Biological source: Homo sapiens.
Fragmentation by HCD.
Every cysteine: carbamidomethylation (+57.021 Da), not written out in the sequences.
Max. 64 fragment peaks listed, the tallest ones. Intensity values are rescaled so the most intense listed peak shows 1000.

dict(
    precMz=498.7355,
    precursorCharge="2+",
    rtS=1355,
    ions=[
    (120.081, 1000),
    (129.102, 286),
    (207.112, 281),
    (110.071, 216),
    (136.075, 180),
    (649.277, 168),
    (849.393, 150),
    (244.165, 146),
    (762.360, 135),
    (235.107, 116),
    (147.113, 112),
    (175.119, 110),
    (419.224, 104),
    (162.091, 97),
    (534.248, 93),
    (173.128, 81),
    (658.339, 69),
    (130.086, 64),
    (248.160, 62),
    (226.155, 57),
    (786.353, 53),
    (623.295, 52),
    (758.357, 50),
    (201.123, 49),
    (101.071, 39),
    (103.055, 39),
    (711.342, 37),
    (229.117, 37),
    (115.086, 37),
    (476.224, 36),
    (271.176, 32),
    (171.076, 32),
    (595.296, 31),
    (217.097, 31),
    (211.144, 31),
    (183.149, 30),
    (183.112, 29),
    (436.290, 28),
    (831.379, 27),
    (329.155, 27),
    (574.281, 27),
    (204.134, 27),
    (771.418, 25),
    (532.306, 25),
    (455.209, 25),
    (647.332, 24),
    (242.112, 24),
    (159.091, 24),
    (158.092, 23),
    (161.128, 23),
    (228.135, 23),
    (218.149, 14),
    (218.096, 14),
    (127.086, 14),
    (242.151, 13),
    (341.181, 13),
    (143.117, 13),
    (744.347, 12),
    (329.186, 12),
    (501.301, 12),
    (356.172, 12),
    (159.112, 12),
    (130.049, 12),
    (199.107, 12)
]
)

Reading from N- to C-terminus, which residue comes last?
Lysine, written K.

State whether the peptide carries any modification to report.
None to report.

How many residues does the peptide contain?
A total of 9 residues.

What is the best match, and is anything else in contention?
FSLDDGNTK
Confidence: secure, 99%
Alternative assignments: n/a

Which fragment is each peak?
[(147.113, "y1"), (248.160, "y2"), (419.224, "y4"), (534.248, "y5"), (649.277, "y6"), (762.360, "y7"), (849.393, "y8"), (235.107, "b2"), (129.102, "y1-H2O"), (130.086, "y1-NH3"), (744.347, "y7-H2O"), (831.379, "y8-H2O"), (217.097, "b2-H2O"), (207.112, "a2"), (173.128, "int(SL-CO)"), (183.112, "int(SL-H2O)"), (201.123, "int(SL)"), (229.117, "int(LD)"), (120.081, "Imm-F")]

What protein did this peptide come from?
Growth factor receptor-bound protein 10 (GRB10, Q13322), residues 555 to 563.